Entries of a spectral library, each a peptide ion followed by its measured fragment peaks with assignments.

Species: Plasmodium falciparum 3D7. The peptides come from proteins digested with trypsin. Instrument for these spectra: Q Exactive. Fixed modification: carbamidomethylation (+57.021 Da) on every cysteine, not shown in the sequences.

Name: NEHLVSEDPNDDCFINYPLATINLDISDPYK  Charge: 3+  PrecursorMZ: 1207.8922
249.0987,38
251.1505,81 = internal HL
261.1238,105 = internal YP
261.1592,29 = internal FI
268.1654,46
276.0652,40 = internal DC
278.1139,55 = internal NY
280.1118,44 = internal CF-28
282.1814,166 = internal PLA
308.1066,51 = internal CF
310.1762,84 = y2
323.2081,34
327.1299,140 = internal DPN
329.1822,40 = internal TIN
332.1086,46 = internal SED
343.1606,61 = internal NLD
350.2188,40 = internal HLV
355.1614,31
358.1393,31
363.1415,125 = b3-18
365.2187,157
375.1665,47 = internal NYP
375.2025,53 = internal FIN
381.1521,407 = b3
383.2295,114 = internal PLAT
391.1984,30 = internal INY
407.2292,592 = y3
408.1894,46
425.1309,38
442.1572,261 = internal DPND
456.2464,51 = internal INLD
466.2427,57 = a4
468.3188,36
478.3029,70
494.2364,371 = b4
496.3125,58 = internal PLATI
504.2470,37 = y4-18
511.1772,47
522.2568,89 = y4
557.1837,48
557.2938,54
565.3056,43 = a5
576.2781,37 = b5-17
590.3159,39
593.3028,429 = b5
602.1893,38 = internal PNDDC
609.2880,193 = y5
610.3576,55 = internal PLATIN
626.2070,31
658.2378,33
658.3042,30
662.3237,39 = b6-18
680.3361,54 = b6
722.3719,236 = y6
723.4335,49
749.2547,42 = internal PNDDCF
773.2572,44
791.3776,63
809.3783,99 = b7
837.4000,198 = y7
838.4715,92
862.3400,44
862.4517,31
892.4518,45
906.3958,62 = b8-18
924.4048,467 = b8
950.4832,118 = y8
976.3794,67
1021.4589,31 = b9
1047.5051,29 = y9-17
1064.5256,357 = y9
1129.5985,37
1135.4807,44
1135.6190,42
1139.4473,93
1153.6097,167
1177.6115,174 = y10
1250.5248,64 = b11
1278.6582,322 = y11
1348.5333,36 = b12-17
1349.6929,256 = y12
1365.5490,80
1365.5610,30 = b12
1434.5658,40
1434.5811,50
1462.7800,80 = y13
1470.5364,30
1508.5690,52 = b13-17
1525.5765,80
1525.5869,69 = b13
1541.8234,64 = y14-18
1559.8306,999 = y14
1654.6445,31 = b14-18
1672.6534,133 = b14
1722.8978,106 = y15
1785.7294,68 = b15
1836.9360,112 = y16
1883.9860,60
1899.7886,62 = b16
2062.8479,103 = b17
Confidence: near certain, 99%

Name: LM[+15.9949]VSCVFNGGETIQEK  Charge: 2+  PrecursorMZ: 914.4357
129.1027,273 = y1-18
130.0658,62
130.0867,102 = y1-17
133.0435,56 = imm(C(cam))
136.0761,156
138.0554,42
147.1132,151 = y1
159.0920,193
159.1132,139 = internal VS-28
169.1339,97
173.0925,42
173.1290,75
175.1195,146
180.1023,999
183.1135,60
183.1497,40
187.1082,101 = internal VS
187.1447,64 = internal TI-28
189.0872,22
197.1290,156 = b2-64
199.0720,39
201.1236,79
202.0828,44
204.1350,59
210.0257,21
215.1394,43 = internal TI
216.0990,22
217.0827,73
219.1168,90 = internal M[+15.9949]V-28
226.0827,43
226.1193,42
228.1348,56
229.0937,37 = internal NGG
232.1120,58 = internal CV-28
240.0983,25 = internal QE-18
240.1351,58
242.1506,40 = internal IQ
244.1015,186
247.1112,71 = internal M[+15.9949]V
248.0700,80 = internal SC
249.1608,43
256.1299,95
258.1090,48 = internal QE
258.1453,109 = y2-18
260.1067,51 = internal CV
261.1274,811 = b2
261.1585,41
268.0938,24
276.1552,74 = y2
283.1039,35
286.1044,22
296.1976,69 = b3-64
297.0888,34
303.2150,42
316.1325,69 = internal M[+15.9949]VS-18
318.1781,55
327.1308,50
329.1282,82 = internal VSC-18
330.1669,57
334.1436,86 = internal M[+15.9949]VS
339.1669,24
343.1981,39 = internal TIQ
347.1393,110 = internal VSC
358.1368,39 = internal NGGE
360.1961,190 = b3
368.1944,41
382.1745,49
383.2293,23 = b4-64
385.1731,62
386.2043,165 = y3-18
404.2150,142 = y3
407.1767,21 = internal CVF
429.2161,103 = b4-18
440.2151,41
447.2310,90 = b4
516.2468,42
517.3002,137 = y4
607.2603,40 = b5
618.3471,173 = y5
642.3290,52 = b6-64
747.3875,22 = y6
804.4161,85 = y7
844.4096,22 = y8-17
861.4326,222 = y8
871.3741,42
893.3899,61
958.4446,54 = y9-17
975.4767,196 = y9
1105.5220,51 = y10-17
1122.5458,264 = y10
1150.5060,23
1163.5297,55
1204.5890,22 = y11-17
1221.6141,101 = y11
1290.6466,22
1364.6342,43
1381.6382,83 = y12
1451.6613,23 = y13-17
1468.6785,165 = y13
1567.7428,118 = y14
Confidence: near certain, 99%

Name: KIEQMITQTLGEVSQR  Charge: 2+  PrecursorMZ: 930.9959
129.0661,64
129.1023,671
130.0654,67
130.0863,98
132.0809,40
136.0757,238
147.1128,109
157.0608,26
159.0917,207
159.1130,59 = internal VS-28
167.1181,26
171.0765,40
173.1286,102
175.1189,246 = y1
183.1127,63
183.1492,70
187.1079,116 = internal VS
187.1443,92 = internal IT-28
195.1129,97
197.1286,46 = internal IT-18
197.1647,103
198.0877,26
200.1395,74
202.0824,64
211.1444,26
212.1030,47
212.1395,60
214.1916,61 = a2
215.1030,59
215.1215,59
215.1388,98 = internal IT
224.1761,52 = b2-18
226.0824,26
226.1188,60
228.1343,84
234.1448,44
240.0979,80 = internal EQ-18
242.1865,55 = b2
243.1344,54 = internal IE
244.0927,45
244.1653,75
258.1084,181 = internal EQ
303.1785,25 = y2
323.1716,25
323.2079,49
325.2233,58
330.1649,25
336.1668,111
336.1917,40
353.2180,133 = b3-18
354.1773,53
371.1379,121 = internal EQM-18
371.1931,72 = internal IEQ
371.2284,114 = b3
373.1867,52 = y3-17
382.1726,79
388.2555,45
389.1484,122 = internal EQM
390.2096,147 = y3
411.2244,41
473.2419,43
482.2603,63 = b4-17
489.2783,190 = y4
502.2338,70 = internal IEQM
516.3150,24
554.3308,76
566.3666,61
613.3030,64 = b5-17
616.3445,24
618.3210,59 = y5
630.3268,117 = b5
675.3410,331 = y6
715.4184,77 = a6
726.3892,26 = b6-17
743.4099,157 = b6
771.4405,36
788.4260,185 = y7
827.4621,120
839.3932,43
844.4603,47 = b7
871.4630,41 = y8-18
889.4710,290 = y8
972.5157,48 = b8
997.5653,73
1000.5109,47 = y9-17
1017.5303,253 = y9
1074.5596,49
1100.6620,128
1101.5551,41 = y10-17
1118.5800,999 = y10
1231.6658,697 = y11
1360.7249,25
1362.7048,354 = y12
1473.7426,51 = y13-17
1490.7625,261 = y13
1574.7102,80
1601.7908,62 = y14-18
1619.8027,333 = y14
1732.8876,154 = y15
1843.9673,49
Confidence: near certain, 99%

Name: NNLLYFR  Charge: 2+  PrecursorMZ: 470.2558
69.0704,22
70.0293,44
70.0657,188
72.0813,181
74.0605,38
84.0448,44
84.0812,158
86.0968,999 = imm(L/I)
86.1184,11
87.0556,299 = a1
88.0397,240
98.0239,25
100.0396,11
101.0711,16
102.0553,28
104.0531,26
110.0714,60
112.0871,32 = imm(R-17)
113.0347,24
115.0505,13
115.0867,28
116.0707,25
120.0809,244 = imm(F)
124.0393,13
129.0656,12
129.1022,169
130.0862,51
136.0756,204 = imm(Y)
141.1020,14
142.0610,45
143.1177,21
147.1127,68
155.1178,16
157.1335,24
158.0923,64 = y1-17
167.0450,53
167.0815,12
170.0558,34
173.1284,14
175.1189,280 = y1
183.1128,23
184.0716,204
185.1648,133
187.1438,12
190.0975,31
195.0400,104
199.1804,43 = internal LL-28
200.1393,65 = internal NL-28
201.0981,72 = a2
207.1130,18
211.0824,16 = b2-18
212.0665,229 = b2-17
213.1597,82
215.1387,14
217.0818,11
227.1754,27 = internal LL
228.1343,31 = internal NL
229.0930,356 = b2
237.1334,12
238.1185,58
246.1270,19
249.1597,37 = internal LY-28
258.0908,17
262.1183,16
266.1133,34
274.1213,14
277.1544,28 = internal LY
279.1455,12
280.1290,107
283.1435,76 = internal YF-28
296.1968,11
297.1555,88
305.1608,122 = y2-17
307.1400,23
308.1240,71
311.1389,34 = internal YF
319.1110,23
322.1873,130 = y2
325.1507,71 = b3-17
342.1771,106 = b3
351.2028,25
371.1738,13
390.2384,11 = internal LLY
393.2127,24
410.2402,27
414.2100,24
450.2127,14
468.2218,47 = y3-17
485.2510,450 = y3
581.3073,21 = y4-17
598.3351,392 = y4
614.3508,83
711.4192,163 = y5
721.4024,19
727.4355,24
791.4072,33
808.4367,20 = y6-17
818.4203,26
825.4595,15 = y6
835.4460,34
Confidence: near certain, 99%